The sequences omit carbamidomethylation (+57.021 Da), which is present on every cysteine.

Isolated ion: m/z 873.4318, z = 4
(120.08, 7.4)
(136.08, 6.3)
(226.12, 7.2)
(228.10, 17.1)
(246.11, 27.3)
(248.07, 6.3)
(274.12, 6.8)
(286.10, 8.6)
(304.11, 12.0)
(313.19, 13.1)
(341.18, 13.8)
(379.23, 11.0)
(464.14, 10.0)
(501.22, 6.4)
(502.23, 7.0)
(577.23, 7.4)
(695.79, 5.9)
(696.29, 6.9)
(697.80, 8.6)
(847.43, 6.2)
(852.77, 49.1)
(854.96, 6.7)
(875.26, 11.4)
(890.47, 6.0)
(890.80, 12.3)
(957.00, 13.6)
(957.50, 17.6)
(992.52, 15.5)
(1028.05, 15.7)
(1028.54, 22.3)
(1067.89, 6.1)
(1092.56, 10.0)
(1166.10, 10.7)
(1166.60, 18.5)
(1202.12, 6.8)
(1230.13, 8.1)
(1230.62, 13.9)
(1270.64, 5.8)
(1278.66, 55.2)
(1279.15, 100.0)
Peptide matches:
- SGTICSSELPGAFEAAGFHLNEHLYNMIIRR | 90%
PTMs: only the fixed ones | Theoretical neutral mass: 3489.6922 Da | Mass error: +1.7 ppm | Matched intensity: 83% | Cleavages seen: 10 of 30 | From protein: Calpain small subunit 1 (CAPNS1, P04632) | Position in protein: 186-216 | Species: Homo sapiens | Measured neutral mass: 3489.698 Da | Residues whose order the peaks leave open: S1-T3, I4-E8, G11-A12, G17-F18, H19-R31
Assignments:
y13^2: 854.96
y15^2: 957.00
y16^2: 992.52
y17^2: 1028.05
y18^2: 1092.56
y19^2: 1166.10
y21^2: 1230.13
y22^2: 1278.66
y22^3: 852.77
y23^3: 890.47
b3: 246.11
b3-H2O: 228.10
b4-H2O: 341.18
b5-H2O: 501.22
PGA internal: 226.12
CS internal: 248.07
IC internal: 274.12
SSE-H2O internal: 286.10
SSE internal: 304.11
CSSE internal: 464.14
PGAFE internal: 502.23
Imm-F: 120.08
Imm-Y: 136.08
y23^3 M+1: 890.80
y15^2 M+1: 957.50
y17^2 M+1: 1028.54
y19^2 M+1: 1166.60
y22^2 M+1: 1279.15

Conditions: Sample from Homo sapiens. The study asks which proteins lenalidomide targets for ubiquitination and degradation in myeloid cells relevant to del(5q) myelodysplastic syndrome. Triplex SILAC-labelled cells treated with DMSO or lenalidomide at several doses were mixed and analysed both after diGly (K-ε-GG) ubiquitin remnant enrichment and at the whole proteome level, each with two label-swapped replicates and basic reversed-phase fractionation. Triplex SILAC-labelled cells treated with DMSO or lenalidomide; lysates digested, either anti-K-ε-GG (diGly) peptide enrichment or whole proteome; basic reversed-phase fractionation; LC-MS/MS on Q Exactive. enzyme=trypsin. The spectra were recorded with HCD fragmentation.